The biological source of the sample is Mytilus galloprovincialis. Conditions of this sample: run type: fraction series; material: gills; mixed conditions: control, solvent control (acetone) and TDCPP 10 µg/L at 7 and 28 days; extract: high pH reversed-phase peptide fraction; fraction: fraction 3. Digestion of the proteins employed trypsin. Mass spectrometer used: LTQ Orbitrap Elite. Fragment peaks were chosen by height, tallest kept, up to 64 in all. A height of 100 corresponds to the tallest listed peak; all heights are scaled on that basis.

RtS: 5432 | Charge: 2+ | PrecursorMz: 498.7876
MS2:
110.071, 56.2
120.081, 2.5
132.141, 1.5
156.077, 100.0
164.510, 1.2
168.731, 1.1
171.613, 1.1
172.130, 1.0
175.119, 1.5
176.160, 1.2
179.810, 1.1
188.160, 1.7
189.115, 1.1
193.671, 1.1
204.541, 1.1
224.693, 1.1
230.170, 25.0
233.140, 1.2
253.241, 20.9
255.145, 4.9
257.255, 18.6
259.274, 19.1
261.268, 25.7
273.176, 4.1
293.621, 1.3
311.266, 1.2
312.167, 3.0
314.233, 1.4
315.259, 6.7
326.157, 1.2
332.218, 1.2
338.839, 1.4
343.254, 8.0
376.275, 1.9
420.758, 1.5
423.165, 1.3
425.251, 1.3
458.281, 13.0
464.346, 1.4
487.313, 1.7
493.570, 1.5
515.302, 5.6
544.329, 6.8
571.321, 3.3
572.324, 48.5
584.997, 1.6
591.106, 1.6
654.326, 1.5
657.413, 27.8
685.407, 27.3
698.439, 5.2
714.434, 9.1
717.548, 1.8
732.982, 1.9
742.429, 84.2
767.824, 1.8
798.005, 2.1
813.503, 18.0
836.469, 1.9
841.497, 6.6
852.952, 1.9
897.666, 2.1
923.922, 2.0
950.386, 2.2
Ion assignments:
156.08 → y1
255.15 → y2
312.17 → y3
425.25 → y4
654.33 → y7
343.25 → b1
458.28 → b2
515.30 → b3
572.32 → b4
685.41 → b5
742.43 → b6
841.50 → b7
315.26 → a1
487.31 → a3
544.33 → a4
657.41 → a5
714.43 → a6
813.50 → a7
110.07 → imm H
230.17 → tag ion
Leading candidate: [TMT6plex]-IDGGLGVH [0.50] / [TMT6plex]-LDGGLGVH [0.50]